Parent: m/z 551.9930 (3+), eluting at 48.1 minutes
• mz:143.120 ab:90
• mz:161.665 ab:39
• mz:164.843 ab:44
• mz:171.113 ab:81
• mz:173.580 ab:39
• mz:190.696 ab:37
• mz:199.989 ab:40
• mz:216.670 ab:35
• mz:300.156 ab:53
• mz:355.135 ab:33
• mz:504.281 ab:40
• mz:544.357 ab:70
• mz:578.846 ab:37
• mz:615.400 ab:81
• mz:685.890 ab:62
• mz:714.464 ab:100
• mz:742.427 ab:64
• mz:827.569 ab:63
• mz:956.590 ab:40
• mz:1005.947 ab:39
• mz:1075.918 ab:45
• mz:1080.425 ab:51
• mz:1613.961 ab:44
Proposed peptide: VALDVAEEIVAALRGK
Match probability: 0.90
Mods: none; Calculated mass: 1652.9461 Da; Intensity explained: 55%; Backbone bonds with an ion: 7 of 15; Order not shown by the fragments: V1-A2, D4-V5, A6-E7, E8-I9, A12-K16
Marked peaks: 143.120 -> a2 | 171.113 -> b2 | 300.156 -> int(ALD) | 544.357 -> y5 | 578.846 -> y11 2+ | 615.400 -> y6 | 685.890 -> y13 2+ | 714.464 -> y7 | 742.427 -> y14 2+ | 956.590 -> y9

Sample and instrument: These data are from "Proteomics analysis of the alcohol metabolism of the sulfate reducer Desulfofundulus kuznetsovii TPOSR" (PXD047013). Organism of origin: Desulfofundulus sp. TPOSR. The proteins underwent trypsin digestion. The spectra come from Orbitrap Exploris 480, and fragmentation was by HCD.